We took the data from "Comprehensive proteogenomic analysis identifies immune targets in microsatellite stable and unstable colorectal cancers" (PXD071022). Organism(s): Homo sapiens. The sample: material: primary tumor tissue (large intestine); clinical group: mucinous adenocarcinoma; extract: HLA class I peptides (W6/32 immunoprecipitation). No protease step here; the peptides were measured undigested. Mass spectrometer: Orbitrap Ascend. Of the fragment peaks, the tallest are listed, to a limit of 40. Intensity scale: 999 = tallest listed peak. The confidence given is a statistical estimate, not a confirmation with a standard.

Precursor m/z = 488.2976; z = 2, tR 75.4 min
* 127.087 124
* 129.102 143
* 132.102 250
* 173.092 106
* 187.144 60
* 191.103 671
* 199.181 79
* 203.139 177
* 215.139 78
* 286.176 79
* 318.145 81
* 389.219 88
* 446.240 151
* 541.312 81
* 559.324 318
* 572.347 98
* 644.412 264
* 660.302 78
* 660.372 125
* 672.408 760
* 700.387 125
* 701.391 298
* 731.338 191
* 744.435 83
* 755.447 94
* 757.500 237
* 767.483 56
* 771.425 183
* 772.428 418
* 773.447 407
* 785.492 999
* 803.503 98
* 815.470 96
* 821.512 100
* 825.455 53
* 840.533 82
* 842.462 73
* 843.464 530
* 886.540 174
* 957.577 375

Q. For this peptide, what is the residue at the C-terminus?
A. A = alanine.

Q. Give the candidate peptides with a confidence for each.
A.
1) GPYKIILTA	near certain, 99%

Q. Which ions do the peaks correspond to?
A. 191.10 is y(2), 821.51 is y(7), 318.15 is b(3), 446.24 is b(4), 559.32 is b(5), 672.41 is b(6), 785.49 is b(7), 886.54 is b(8), 173.09 is y(2)-H2O, 286.18 is y(3)-H2O, 803.50 is y(7)-H2O, 541.31 is b(5)-H2O, 767.48 is b(7)-H2O, 127.09 is a(2), 644.41 is a(6), 757.50 is a(7), 187.14 is internal-LT-CO, 215.14 is internal-LT, 389.22 is internal-PYK

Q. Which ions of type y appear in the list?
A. y2 and y7.